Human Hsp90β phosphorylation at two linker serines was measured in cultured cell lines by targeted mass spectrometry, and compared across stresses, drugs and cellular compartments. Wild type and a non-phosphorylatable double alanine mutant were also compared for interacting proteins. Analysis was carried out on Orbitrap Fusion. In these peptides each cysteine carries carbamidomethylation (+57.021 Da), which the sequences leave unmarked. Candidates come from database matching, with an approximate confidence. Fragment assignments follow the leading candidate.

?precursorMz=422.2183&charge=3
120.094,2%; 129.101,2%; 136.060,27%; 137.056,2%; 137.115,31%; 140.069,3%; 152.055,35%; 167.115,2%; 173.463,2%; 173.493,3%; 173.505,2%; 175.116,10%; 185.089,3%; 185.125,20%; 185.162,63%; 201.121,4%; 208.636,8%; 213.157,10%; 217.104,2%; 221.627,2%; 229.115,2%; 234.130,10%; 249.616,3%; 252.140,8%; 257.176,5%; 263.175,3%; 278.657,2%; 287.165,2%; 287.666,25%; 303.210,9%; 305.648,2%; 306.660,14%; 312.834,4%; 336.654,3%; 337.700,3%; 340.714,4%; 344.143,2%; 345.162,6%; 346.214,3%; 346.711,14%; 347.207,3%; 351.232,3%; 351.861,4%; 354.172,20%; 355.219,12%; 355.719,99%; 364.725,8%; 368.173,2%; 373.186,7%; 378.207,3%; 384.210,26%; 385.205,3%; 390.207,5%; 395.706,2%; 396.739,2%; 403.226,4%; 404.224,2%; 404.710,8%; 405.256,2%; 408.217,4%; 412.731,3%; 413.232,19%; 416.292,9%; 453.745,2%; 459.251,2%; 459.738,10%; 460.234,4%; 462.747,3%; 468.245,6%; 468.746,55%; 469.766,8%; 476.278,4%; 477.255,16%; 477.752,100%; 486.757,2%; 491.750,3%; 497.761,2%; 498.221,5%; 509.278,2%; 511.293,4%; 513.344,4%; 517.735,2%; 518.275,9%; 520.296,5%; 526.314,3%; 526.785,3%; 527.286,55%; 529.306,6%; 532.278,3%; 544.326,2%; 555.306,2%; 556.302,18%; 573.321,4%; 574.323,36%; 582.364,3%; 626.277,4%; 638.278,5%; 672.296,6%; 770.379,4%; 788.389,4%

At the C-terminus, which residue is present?
Arginine [R].

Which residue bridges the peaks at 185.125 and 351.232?
Gap 166.107: arginine (R) with a heavy SILAC label, residue mass 166.109.

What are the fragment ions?
  185.125 y_1
  351.232 y_2
  672.296 y_5
  336.654 y_5++
  404.710 y_6++
  213.157 b_2
  167.115 y_1-H2O
  574.323 y_5-H3PO4
  287.666 y_5-H3PO4++
  355.719 y_6-H3PO4++
  395.706 y_6-H2O++
  413.232 y_7-H3PO4++
  477.752 y_8-H3PO4++
  517.735 y_8-H2O++
  527.286 y_9-H3PO4++
  185.162 a_2
  201.121 int. VE-CO
  229.115 int. VE
  252.140 int. DK[+8.0142]
  344.143 int. VED

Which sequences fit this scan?
LVEDK[+8.0142]PGS[+79.9663]R[+10.0083]R[+10.0083]
Confidence: 99%
Other candidates: none

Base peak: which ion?
m/z 477.752 = y_8-H3PO4++; the last 8 residues (EDKPGSRR), charge 2+ after loss of phosphoric acid.

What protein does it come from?
Serine/arginine-rich splicing factor 4 (SRSF4, Q08170), residues 172 to 181.

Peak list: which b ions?
b2.